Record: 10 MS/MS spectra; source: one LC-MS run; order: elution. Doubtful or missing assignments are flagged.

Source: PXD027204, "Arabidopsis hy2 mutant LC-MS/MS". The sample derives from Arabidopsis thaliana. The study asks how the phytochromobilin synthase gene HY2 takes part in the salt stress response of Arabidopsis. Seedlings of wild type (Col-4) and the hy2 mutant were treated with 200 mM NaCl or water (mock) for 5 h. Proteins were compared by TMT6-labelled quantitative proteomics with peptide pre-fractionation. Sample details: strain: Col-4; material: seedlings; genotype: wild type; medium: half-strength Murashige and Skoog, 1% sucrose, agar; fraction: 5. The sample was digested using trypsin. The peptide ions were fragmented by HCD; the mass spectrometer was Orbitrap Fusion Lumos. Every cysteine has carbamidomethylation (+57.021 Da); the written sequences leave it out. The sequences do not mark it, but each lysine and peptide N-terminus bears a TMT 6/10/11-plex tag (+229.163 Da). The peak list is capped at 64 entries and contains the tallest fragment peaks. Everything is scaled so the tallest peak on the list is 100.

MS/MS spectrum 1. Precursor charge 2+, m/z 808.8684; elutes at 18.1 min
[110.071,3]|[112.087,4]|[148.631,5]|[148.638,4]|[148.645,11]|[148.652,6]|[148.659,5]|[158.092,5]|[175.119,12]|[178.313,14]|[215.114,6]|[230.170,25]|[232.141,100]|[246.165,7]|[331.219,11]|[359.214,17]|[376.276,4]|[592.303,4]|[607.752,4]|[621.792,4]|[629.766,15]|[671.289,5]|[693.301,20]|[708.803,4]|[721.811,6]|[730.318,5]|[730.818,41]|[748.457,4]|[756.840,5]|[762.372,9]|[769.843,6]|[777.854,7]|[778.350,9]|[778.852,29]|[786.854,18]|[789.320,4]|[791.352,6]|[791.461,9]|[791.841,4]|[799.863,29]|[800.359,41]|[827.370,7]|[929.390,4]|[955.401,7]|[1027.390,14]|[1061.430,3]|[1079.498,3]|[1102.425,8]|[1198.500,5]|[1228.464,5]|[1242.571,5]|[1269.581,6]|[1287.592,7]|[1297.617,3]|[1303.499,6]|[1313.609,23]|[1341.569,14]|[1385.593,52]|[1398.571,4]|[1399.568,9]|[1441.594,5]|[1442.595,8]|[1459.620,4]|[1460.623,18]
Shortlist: none found

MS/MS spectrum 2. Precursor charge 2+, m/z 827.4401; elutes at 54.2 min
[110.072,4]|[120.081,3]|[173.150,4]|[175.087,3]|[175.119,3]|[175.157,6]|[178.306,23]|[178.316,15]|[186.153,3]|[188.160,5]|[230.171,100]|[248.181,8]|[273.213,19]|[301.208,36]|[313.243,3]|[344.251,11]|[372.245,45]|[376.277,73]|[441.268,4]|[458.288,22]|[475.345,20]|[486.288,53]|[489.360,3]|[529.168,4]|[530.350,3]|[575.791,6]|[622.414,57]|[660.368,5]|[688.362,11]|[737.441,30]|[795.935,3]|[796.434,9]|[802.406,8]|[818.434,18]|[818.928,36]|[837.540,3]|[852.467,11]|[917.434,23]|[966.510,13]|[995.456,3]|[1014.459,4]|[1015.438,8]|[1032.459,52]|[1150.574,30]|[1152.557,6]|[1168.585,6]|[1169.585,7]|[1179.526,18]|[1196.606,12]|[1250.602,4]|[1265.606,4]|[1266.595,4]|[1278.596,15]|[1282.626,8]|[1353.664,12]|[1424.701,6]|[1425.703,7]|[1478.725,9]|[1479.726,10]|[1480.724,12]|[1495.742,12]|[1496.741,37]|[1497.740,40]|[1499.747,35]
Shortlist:
- AANW[Oxidation]NDDFVK: 90%
Annotation: 120.081 = imm F, 230.171 = whole tag, 273.213 = a1, 301.208 = b1, 344.251 = a2, 372.245 = b2, 376.277 = y1, 458.288 = a3, 475.345 = y2, 486.288 = b3, 575.791 = y7-H2O++, 622.414 = y3, 660.368 = a4, 688.362 = b4, 737.441 = y4, 802.406 = b5, 818.434 = p-H2O++, 818.928 = p-NH3++, 852.467 = y5, 917.434 = b6, 966.510 = y6, 1015.438 = b7-NH3, 1032.459 = b7, 1150.574 = y7-H2O, 1168.585 = y7, 1169.585 = y7 isotope, 1179.526 = b8, 1250.602 = a9, 1265.606 = y8-NH3, 1278.596 = b9, 1282.626 = y8, 1353.664 = y9

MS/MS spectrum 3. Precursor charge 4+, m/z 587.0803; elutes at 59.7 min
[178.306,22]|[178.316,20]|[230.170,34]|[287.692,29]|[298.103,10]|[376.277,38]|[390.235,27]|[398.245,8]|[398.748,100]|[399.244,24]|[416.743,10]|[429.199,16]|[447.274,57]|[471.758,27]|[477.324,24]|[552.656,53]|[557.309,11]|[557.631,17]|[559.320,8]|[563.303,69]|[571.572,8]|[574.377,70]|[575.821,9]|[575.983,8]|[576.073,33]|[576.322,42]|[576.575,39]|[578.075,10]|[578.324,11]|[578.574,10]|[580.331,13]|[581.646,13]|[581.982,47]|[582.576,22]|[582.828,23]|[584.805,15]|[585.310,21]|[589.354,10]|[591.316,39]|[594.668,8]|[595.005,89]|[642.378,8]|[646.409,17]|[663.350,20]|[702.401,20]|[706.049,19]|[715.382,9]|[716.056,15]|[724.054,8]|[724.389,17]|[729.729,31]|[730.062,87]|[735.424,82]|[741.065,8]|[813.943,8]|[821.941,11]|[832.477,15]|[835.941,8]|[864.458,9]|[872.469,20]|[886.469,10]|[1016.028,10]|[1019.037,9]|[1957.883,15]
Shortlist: not identified

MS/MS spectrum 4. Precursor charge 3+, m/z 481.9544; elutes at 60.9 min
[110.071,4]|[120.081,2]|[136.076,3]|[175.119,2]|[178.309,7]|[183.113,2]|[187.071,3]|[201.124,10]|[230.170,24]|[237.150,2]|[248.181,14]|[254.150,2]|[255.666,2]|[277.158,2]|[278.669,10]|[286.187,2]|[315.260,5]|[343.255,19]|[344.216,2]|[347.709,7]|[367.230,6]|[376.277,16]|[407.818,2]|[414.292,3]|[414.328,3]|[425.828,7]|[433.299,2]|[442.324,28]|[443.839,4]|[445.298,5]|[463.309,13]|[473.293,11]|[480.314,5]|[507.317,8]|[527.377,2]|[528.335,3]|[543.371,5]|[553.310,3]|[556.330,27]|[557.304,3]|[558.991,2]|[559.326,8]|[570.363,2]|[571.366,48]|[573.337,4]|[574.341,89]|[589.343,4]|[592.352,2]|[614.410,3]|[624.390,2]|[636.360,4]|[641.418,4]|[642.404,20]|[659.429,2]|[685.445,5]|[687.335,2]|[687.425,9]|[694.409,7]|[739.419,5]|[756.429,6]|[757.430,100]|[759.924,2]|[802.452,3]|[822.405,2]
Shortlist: unknown

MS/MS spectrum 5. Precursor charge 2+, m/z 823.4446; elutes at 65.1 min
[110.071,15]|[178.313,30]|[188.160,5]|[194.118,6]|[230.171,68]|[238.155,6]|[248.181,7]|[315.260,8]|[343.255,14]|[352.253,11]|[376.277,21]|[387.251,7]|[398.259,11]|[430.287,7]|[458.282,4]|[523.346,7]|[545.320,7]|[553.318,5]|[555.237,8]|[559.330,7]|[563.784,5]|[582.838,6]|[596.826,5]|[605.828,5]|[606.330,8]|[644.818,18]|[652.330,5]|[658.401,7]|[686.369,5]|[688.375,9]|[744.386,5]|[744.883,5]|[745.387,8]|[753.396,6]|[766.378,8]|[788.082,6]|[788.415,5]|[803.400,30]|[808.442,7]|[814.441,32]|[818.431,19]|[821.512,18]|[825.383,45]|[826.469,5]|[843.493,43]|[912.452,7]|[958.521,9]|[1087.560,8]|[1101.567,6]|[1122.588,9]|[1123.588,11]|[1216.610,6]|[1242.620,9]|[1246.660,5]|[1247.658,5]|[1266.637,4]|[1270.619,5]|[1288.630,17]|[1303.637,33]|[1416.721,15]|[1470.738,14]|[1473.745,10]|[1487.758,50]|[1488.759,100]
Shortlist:
- LSEEDQAVFK and a sodium ion in place of a proton (+21.982 Da), position not fixed by the fragments: 90%
Annotation: 230.171 = whole tag, 315.260 = a1, 343.255 = b1, 376.277 = y1, 430.287 = b2, 523.346 = y2, 559.330 = b3, 652.330 = y9++, 688.375 = b4, 814.441 = p-H2O++, 821.512 = y5, 825.383 = b5, 958.521 = y6, 1087.560 = y7, 1216.610 = y8, 1242.620 = a9, 1270.619 = b9, 1303.637 = y9

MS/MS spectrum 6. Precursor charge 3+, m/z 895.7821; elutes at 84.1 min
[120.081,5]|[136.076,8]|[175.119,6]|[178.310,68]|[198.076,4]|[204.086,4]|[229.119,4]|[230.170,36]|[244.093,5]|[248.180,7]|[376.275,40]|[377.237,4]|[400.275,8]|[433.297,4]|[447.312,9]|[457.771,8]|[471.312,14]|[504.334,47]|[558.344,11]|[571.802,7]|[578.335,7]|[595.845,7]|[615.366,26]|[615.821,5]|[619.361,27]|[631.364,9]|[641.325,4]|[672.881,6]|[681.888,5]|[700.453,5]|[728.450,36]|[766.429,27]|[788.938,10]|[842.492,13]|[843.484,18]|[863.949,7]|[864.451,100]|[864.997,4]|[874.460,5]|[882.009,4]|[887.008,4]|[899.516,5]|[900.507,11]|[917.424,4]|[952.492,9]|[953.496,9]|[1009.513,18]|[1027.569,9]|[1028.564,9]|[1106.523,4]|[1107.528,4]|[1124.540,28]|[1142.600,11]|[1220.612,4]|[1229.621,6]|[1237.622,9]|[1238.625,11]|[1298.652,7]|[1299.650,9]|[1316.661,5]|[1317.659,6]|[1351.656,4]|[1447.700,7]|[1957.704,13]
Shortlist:
- GLASGLNGQN[Deamidated]SSMIDGGEFDGAK via the M+1 peak: 60%
- GLASGLN[Deamidated]GQNSSMIDGGEFDGAK via the M+1 peak: 20%
- GLASGLNGQ[Deamidated]NSSMIDGGEFDGAK via the M+1 peak: 5%
Annotation (top candidate): 120.081 = imm F, 229.119 = internal ID, 230.170 = whole tag, 244.093 = internal QN[Deamidated], 376.275 = y1, 400.275 = b2, 447.312 = y2, 471.312 = b3, 504.334 = y3, 558.344 = b4, 615.366 = b5, 619.361 = y4, 700.453 = a6, 728.450 = b6, 766.429 = y5, 842.492 = b7, 899.516 = b8, 952.492 = y7, 953.496 = y7 isotope, 1009.513 = y8, 1027.569 = b9, 1028.564 = b9 isotope, 1106.523 = y9-H2O, 1107.528 = y9-H2O isotope, 1124.540 = y9, 1142.600 = b10, 1229.621 = b11, 1237.622 = y10, 1238.625 = y10 isotope, 1298.652 = b12-H2O, 1299.650 = b12-H2O isotope, 1316.661 = b12, 1317.659 = b12 isotope, 1447.700 = b13

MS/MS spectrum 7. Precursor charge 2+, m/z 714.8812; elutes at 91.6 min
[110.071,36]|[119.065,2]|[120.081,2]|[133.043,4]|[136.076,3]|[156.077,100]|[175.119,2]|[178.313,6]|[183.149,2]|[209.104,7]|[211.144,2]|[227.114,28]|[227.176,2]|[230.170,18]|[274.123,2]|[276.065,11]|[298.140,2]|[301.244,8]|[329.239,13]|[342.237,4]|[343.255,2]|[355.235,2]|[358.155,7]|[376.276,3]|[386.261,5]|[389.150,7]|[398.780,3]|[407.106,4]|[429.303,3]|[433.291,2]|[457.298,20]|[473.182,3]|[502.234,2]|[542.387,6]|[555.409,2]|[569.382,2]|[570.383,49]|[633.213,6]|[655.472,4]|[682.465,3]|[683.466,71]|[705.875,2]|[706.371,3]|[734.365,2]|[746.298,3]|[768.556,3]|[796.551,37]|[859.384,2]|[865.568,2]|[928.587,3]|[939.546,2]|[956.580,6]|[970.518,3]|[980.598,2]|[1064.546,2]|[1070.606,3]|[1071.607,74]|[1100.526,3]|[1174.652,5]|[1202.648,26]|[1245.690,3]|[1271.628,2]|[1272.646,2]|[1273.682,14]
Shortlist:
- VGALLLCDMAH: 99%
Annotation: 110.071 = imm H, 133.043 = imm C(cam), 156.077 = y1, 209.104 = y2-H2O, 227.114 = y2, 227.176 = internal LL, 230.170 = whole tag, 274.123 = internal LC, 276.065 = internal CD, 301.244 = a1, 329.239 = b1, 355.235 = internal GALL, 358.155 = y3, 386.261 = b2, 389.150 = internal LCD, 407.106 = internal CDM, 429.303 = a3, 457.298 = b3, 473.182 = y4, 502.234 = internal LLCD, 542.387 = a4, 570.383 = b4, 633.213 = y5, 655.472 = a5, 683.466 = b5, 705.875 = p-H2O++, 706.371 = p-NH3++, 746.298 = y6, 768.556 = a6, 796.551 = b6, 859.384 = y7, 928.587 = a7, 956.580 = b7, 1071.607 = b8, 1100.526 = y10, 1174.652 = a9, 1202.648 = b9, 1245.690 = a10, 1273.682 = b10

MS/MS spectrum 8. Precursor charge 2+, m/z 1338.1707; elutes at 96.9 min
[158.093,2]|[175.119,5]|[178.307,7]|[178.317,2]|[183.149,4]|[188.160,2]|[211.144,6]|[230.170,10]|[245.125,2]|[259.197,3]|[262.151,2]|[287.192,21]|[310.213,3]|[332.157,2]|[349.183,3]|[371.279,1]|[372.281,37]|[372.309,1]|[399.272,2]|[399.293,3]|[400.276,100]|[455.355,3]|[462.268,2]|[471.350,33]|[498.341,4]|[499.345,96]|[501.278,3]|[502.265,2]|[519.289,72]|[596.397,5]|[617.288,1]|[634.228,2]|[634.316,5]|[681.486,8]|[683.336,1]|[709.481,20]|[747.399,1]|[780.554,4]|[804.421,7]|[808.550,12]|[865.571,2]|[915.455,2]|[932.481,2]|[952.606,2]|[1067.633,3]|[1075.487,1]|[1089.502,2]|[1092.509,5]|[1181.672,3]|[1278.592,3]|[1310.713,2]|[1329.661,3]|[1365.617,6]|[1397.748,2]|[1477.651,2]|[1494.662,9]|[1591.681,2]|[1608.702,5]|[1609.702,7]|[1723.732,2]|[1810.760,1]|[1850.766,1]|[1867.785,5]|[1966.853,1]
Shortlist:
- GLVPLVGSN[Deamidated]NESWCQGLDGLSSR: 98%
Annotation: 158.093 = y1-NH3, 175.119 = y1, 183.149 = internal PL-CO, 211.144 = internal PL, 230.170 = whole tag, 245.125 = y2-NH3, 259.197 = a1, 262.151 = y2, 287.192 = b1, 310.213 = internal LVP, 332.157 = y3-NH3, 349.183 = y3, 372.281 = a2, 400.276 = b2, 462.268 = y4, 471.350 = a3, 499.345 = b3, 501.278 = y5-H2O, 502.265 = y5-NH3, 519.289 = y5, 596.397 = b4, 617.288 = y6-NH3, 634.316 = y6, 681.486 = a5, 709.481 = b5, 747.399 = y7, 780.554 = a6, 804.421 = y8, 808.550 = b6, 865.571 = b7, 915.455 = y9-NH3, 932.481 = y9, 952.606 = b8, 1067.633 = b9, 1075.487 = y10-NH3, 1092.509 = y10, 1181.672 = b10, 1278.592 = y11, 1310.713 = b11, 1329.661 = p-NH3++, 1365.617 = y12, 1397.748 = b12, 1477.651 = y13-NH3, 1494.662 = y13, 1591.681 = y14-NH3, 1608.702 = y14, 1609.702 = y14 isotope, 1723.732 = y15, 1810.760 = y16, 1850.766 = y17-NH3, 1867.785 = y17, 1966.853 = y18

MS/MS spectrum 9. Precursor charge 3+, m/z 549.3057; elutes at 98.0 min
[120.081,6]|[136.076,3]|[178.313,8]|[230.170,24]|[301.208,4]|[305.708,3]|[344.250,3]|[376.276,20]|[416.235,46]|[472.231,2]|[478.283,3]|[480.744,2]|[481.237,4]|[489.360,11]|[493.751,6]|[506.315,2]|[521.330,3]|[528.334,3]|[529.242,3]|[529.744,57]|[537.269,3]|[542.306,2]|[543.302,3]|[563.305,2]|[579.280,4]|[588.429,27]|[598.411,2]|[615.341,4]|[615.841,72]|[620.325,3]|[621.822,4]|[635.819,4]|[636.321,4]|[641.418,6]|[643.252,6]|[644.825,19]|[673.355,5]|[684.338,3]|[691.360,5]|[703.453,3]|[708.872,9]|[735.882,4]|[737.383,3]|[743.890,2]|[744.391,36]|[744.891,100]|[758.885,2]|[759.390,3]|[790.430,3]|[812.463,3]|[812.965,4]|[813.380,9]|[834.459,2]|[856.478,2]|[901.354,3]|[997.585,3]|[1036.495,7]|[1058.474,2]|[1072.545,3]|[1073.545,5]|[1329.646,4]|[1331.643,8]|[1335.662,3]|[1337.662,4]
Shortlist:
- ADFGAVMDVLK with a sodium ion in place of a proton (+21.982 Da) (unlocalised): 90%
Annotation: 120.081 = imm F, 230.170 = whole tag, 301.208 = b1, 376.276 = y1, 416.235 = b2, 489.360 = y2, 542.306 = y8++, 543.302 = p-H2O+++, 563.305 = b3, 588.429 = y3, 615.841 = y9++, 620.325 = b4, 673.355 = y10++, 691.360 = b5, 790.430 = b6, 856.478 = y5, 1058.474 = b8

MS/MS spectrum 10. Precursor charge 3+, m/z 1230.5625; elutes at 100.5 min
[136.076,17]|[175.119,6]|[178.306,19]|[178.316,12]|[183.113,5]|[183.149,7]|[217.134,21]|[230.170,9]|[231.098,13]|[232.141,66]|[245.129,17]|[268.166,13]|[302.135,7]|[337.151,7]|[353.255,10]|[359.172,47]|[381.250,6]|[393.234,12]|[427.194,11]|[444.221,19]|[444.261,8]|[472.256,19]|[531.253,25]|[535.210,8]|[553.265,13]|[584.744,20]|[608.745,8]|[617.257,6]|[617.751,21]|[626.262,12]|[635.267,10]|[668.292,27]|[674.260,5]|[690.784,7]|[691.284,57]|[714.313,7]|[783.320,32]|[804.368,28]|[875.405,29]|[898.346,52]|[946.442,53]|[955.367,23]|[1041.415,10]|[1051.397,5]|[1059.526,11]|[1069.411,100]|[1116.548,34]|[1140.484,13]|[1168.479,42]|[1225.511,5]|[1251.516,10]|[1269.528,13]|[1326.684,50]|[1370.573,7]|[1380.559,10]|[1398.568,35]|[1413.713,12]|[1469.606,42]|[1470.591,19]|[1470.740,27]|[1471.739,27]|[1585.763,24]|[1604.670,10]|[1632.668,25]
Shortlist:
- YCDDDGNVTEAYPFNLN[Deamidated]GSPLGIAAICSPDGR via the M+1 peak: 90%
Annotation: 136.076 = imm Y, 175.119 = y1, 217.134 = internal PF-CO, 230.170 = whole tag, 231.098 = internal TE, 232.141 = y2, 245.129 = internal PF, 268.166 = internal PLG, 302.135 = internal TEA, 359.172 = internal PFN, 381.250 = internal PLGI, 393.234 = b1, 427.194 = y4-NH3, 444.221 = y4, 472.256 = internal PFNL, 531.253 = y5, 553.265 = b2, 668.292 = b3, 674.260 = y6-NH3, 691.284 = y6, 783.320 = b4, 804.368 = y7, 875.405 = y8, 898.346 = b5, 946.442 = y9, 955.367 = b6, 1041.415 = a7, 1051.397 = b7-H2O, 1059.526 = y10, 1069.411 = b7, 1116.548 = y11, 1140.484 = a8, 1168.479 = b8, 1251.516 = b9-H2O, 1269.528 = b9, 1326.684 = y13, 1370.573 = a10, 1380.559 = b10-H2O, 1398.568 = b10, 1413.713 = y14, 1469.606 = b11, 1470.740 = y15, 1471.739 = y15 isotope, 1585.763 = y16, 1604.670 = a12, 1632.668 = b12